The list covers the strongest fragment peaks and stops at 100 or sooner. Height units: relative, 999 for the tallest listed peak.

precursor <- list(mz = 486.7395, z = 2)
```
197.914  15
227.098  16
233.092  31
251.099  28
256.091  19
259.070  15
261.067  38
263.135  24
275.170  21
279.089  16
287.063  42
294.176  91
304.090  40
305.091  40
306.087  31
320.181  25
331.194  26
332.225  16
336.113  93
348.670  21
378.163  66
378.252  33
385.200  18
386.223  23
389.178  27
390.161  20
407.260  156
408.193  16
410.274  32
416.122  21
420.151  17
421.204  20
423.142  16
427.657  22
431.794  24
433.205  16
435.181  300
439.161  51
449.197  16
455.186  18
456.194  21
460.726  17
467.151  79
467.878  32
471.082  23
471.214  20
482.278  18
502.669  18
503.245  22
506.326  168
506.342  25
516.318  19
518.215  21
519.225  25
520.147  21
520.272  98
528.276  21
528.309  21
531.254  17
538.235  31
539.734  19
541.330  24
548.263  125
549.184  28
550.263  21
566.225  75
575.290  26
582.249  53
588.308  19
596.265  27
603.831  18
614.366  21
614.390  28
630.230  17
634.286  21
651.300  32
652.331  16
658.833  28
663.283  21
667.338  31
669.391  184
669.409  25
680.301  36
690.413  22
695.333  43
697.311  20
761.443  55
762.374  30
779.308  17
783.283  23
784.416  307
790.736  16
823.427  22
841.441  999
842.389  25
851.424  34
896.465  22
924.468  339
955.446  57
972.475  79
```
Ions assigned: 294.176 [y2+], 304.090 [b3+], 336.113 [GDY internal], 378.163 [DYV internal], 407.260 [y3+], 435.181 [GDYV internal], 439.161 [a4+], 467.151 [b4+], 506.326 [y4+], 566.225 [b5+], 669.391 [y5+], 784.416 [y6+], 823.427 [y7-H2O+], 841.441 [y7+], 972.475 [parent+]
What it could be: {"MGDYVLFK": "firm"}
Modifications: none
Calculated monoisotopic mass: 971.4786 Da
Precursor error: -14.6 ppm
Matched intensity: 51%
Backbone bonds with an ion: 6 of 7
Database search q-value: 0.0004
Measured neutral mass: 971.464 Da

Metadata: The proteins underwent trypsin digestion.